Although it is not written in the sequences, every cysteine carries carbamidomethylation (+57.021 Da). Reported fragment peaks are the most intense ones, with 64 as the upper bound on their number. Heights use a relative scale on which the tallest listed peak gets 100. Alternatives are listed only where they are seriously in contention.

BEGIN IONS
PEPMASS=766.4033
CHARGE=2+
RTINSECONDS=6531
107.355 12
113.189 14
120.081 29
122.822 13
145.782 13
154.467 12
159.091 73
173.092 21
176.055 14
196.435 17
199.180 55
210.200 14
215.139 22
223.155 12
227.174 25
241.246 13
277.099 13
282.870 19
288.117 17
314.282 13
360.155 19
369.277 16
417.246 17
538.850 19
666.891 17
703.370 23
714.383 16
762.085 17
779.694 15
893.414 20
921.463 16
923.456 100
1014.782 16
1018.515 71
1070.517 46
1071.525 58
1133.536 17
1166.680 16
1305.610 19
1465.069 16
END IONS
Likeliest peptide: LLTADPFDLEAQAK
P(correct): 0.90
Modified residues: none | Elemental formula: C69H110N16O23 | Bond coverage: 5 of 13 | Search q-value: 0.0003 | Taxon: Sparus aurata | Precursor neutral mass: 1530.792 Da
What each peak is: 120.081 is imm. F; 199.180 is a2; 227.174 is b2; 288.117 is internal TAD; 360.155 is internal DPF; 417.246 is y4; 921.463 is y8; 1018.515 is y9; 1133.536 is y10; 1305.610 is y12

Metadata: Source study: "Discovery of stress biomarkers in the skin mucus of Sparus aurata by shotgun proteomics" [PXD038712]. The sample was sourced from Sparus aurata. Experimental condition: material: skin mucus; treatment: hypoxia. Peptides were produced with trypsin as the protease. These spectra were measured on Q Exactive.